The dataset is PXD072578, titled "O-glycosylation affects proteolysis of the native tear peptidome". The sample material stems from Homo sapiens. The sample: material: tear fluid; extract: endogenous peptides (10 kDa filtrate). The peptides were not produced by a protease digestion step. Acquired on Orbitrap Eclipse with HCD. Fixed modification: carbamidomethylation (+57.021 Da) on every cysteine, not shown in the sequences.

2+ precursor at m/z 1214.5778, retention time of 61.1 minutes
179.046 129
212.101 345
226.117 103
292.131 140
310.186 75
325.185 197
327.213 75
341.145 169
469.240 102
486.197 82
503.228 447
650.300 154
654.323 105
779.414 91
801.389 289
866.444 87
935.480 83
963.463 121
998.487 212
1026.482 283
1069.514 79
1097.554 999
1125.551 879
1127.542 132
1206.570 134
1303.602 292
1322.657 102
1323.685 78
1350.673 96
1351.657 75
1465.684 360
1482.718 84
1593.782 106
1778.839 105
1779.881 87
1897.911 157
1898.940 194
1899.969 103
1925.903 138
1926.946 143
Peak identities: 179.046 [y1+ +C]; 292.131 [y2+ +L]; 503.228 [y4+ +PN]; 650.300 [y5+ +F]; 963.463 [y8+ +KGQ]; 1206.570 [y11+ +GAD]; 1303.602 [y12+ +P]; 327.213 [b3+ +VAR]; 779.414 [b7+]; 866.444 [b8+ +S]; 1026.482 [b9+ +C]; 1125.551 [b10+ +V]; 1350.673 [b13+ +PGA]; 1465.684 [b14+ +D]; 1593.782 [b15+ +K]; 1778.839 [b17+ +GQ]; 1925.903 [b18+ +F]; 486.197 [y4-NH3+]; 310.186 [b3-NH3+]; 998.487 [a9+]; 1097.554 [a10+]; 1322.657 [a13+]; 212.101 [int. PN]; 226.117 [int. PGA]; 325.185 [int. PNL]; 341.145 [int. PGAD]; 469.240 [int. PGADK]
ID: VARFFSASCVPGADKGQFPNLC - confident, 99%
Modifications: only the fixed ones | Chemical formula: C107H162N30O31S2 | Monoisotopic mass: 2427.1464 Da | Mass error: -2.2 ppm | Share of listed intensity explained: 79% | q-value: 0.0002 | Protein match: Lactotransferrin (LTF, P02788) | Protein positions: 168-189 | Protein's organism: Homo sapiens | Neutral mass: 2427.141 Da | Order not fixed by the main ion series: V1-R3, F4-A7, G12-A13, G16-Q17, P19-N20